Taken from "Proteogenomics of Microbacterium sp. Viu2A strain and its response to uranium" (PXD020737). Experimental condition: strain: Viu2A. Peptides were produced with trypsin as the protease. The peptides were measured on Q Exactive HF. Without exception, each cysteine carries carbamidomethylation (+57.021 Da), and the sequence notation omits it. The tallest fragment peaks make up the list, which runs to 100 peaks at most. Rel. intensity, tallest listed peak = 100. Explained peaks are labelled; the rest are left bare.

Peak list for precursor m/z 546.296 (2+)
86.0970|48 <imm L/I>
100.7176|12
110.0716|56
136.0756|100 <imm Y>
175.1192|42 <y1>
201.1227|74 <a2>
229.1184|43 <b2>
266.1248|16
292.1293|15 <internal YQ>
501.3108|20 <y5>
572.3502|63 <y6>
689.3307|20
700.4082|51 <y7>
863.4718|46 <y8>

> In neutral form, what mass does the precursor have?
1090.577 Da, i.e. (m/z − 1.00728) × 2.

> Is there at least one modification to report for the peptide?
No modification to report.

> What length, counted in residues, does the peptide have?
It has 10 residues.

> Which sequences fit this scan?
DLYQAALAAR [very high]